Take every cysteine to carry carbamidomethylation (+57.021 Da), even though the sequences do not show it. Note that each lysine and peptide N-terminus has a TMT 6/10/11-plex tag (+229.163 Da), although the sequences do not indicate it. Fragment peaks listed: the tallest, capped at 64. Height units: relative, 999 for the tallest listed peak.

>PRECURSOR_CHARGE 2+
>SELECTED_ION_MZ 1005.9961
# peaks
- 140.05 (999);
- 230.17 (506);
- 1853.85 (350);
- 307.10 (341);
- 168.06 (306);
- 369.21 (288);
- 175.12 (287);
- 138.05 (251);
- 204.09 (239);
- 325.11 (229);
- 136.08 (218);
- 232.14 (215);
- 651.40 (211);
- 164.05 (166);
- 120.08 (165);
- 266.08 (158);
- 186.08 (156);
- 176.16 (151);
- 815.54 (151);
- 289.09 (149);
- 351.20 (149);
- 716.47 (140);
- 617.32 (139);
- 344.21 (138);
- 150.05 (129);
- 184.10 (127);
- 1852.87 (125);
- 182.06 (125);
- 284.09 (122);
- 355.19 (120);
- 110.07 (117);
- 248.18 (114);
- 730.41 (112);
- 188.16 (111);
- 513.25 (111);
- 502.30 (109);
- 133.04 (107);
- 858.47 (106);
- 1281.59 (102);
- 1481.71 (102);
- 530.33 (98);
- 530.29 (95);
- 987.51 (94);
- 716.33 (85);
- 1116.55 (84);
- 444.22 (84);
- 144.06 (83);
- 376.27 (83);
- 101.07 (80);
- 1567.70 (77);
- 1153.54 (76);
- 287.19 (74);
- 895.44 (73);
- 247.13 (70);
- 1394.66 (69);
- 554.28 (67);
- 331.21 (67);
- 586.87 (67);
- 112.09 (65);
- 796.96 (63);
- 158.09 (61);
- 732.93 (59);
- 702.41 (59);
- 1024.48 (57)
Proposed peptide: GGWSIQEECYQIVGR (99%)
Modifications: only the fixed ones
Molecular formula: C85[13C]4H136N23[15N]O27S
Monoisotopic mass: 2009.9832 Da
Intensity explained: 33%
Taxon: Nematostella vectensis
Order not shown by the fragments: C9-Q11
Peak labels:
ion	m/z
Imm-Q	101.07
Imm-R-NH3	112.09
Imm-C(cam)	133.04
Imm-Y	136.08
y1-NH3	158.09
y1	175.12
intact tag	230.17
y2	232.14
b1	287.19
y3	331.21
b2	344.21
a3	502.30
b3	530.29
b4	617.32
a5	702.41
b5	730.41
b6	858.47
y7	895.44
b7	987.51
y8	1024.48
b8	1116.55
y9	1153.54
y10	1281.59
y11	1394.66
y12	1481.71
b11	1567.70

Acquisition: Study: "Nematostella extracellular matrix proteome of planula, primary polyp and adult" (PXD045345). Species of origin: Nematostella vectensis. Conditions of this sample: material: decellularized mesoglea (extracellular matrix). Enzymatic digestion was performed using trypsin. Data were collected on Q Exactive.